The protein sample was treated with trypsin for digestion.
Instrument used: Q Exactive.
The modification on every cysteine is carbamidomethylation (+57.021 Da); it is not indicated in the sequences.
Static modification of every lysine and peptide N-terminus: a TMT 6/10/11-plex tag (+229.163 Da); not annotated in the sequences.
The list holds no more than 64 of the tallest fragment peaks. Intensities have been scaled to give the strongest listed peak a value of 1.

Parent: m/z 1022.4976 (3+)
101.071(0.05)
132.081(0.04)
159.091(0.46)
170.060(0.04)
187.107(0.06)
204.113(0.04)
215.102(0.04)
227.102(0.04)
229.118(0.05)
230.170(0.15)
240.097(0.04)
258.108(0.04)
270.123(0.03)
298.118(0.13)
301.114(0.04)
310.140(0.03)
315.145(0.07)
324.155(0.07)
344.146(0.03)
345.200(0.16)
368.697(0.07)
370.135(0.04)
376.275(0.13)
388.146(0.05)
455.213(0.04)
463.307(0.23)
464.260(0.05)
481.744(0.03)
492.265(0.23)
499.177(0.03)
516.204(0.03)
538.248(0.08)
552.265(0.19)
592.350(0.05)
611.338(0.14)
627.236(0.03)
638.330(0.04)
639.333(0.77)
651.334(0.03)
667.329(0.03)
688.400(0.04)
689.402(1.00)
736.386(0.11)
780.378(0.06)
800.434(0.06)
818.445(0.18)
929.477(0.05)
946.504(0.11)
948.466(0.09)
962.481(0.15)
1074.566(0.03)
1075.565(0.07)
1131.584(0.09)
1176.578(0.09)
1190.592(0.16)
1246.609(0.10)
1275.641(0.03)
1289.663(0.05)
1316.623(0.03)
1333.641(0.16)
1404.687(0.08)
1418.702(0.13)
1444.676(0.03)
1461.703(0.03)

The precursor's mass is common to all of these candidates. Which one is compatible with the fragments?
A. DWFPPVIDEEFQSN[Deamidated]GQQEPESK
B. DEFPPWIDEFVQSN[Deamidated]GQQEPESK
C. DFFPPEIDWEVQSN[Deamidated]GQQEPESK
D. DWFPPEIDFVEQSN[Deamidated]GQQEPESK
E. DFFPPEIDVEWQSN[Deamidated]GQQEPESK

DFFPPEIDVEWQSN[Deamidated]GQQEPESK, choice E.

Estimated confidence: 0.99
Assignments: 376.275 -> y1 +K | 463.307 -> y2 +S | 592.350 -> y3 +E | 689.402 -> y4 +P | 818.445 -> y5 +E | 946.504 -> y6 +Q | 1074.566 -> y7 +Q | 1131.584 -> y8 +G | 1246.609 -> y9 +N[Deamidated] | 1333.641 -> y10 +S | 667.329 -> y10(2+) | 1461.703 -> y11 +Q | 345.200 -> b1 +D | 492.265 -> b2 +F | 639.333 -> b3 +F | 736.386 -> b4 +P | 962.481 -> b6 +PE | 1075.565 -> b7 +I | 1190.592 -> b8 +D | 1289.663 -> b9 +V | 1418.702 -> b10 +E | 800.434 -> y5-H2O | 929.477 -> y6-NH3 | 1316.623 -> y10-NH3 | 1444.676 -> y11-NH3 | 611.338 -> a3 | 187.107 -> int(DV-CO) | 215.102 -> int(DV) | 227.102 -> int(PE) | 229.118 -> int(ID) | 240.097 -> int(QE-H2O) | 258.108 -> int(QE) | 301.114 -> int(N[Deamidated]GQ) | 315.145 -> int(WQ) | 324.155 -> int(PPE) | 344.146 -> int(DVE) | 388.146 -> int(QSN[Deamidated]G) | 455.213 -> int(PEID) | 552.265 -> int(PPEID) | 651.334 -> int(PPEIDV) | 101.071 -> Imm-Q | 159.091 -> Imm-W | 230.170 -> cleaved tag